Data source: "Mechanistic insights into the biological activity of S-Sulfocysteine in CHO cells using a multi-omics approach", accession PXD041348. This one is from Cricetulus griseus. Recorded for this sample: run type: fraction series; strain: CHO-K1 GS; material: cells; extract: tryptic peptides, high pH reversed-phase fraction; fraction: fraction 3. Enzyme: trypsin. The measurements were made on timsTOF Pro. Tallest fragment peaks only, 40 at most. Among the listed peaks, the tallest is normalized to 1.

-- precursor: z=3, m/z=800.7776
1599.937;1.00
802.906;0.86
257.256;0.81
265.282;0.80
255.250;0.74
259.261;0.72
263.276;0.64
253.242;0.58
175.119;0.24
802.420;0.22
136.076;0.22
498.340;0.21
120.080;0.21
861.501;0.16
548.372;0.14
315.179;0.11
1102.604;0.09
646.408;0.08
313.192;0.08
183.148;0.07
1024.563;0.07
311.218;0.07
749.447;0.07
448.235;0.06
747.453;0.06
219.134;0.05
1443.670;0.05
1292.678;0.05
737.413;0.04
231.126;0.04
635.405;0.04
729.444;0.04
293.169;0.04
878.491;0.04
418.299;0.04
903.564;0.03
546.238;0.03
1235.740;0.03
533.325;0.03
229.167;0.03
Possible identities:
  (tmtpro)-DLLTNYQTGVLENSPK(tmtpro) - 0.90
Precursor mass error: -3.5 ppm | Intensity explained: 11% | Cleavages seen: 9 of 15 | Precursor neutral mass: 2399.311 Da | Residues whose order the peaks leave open: D1-L2, Q7-L11, P15-K16
Labelled peaks: Y immonium (136.076), b5 (861.501), y2 (548.372), b3 (646.408), b6 (1024.563), y4 (749.447), b4 (747.453), b9-H2O (1292.678), y3 (635.405), b4-H2O (729.444), y5 (878.491), b2 (533.325)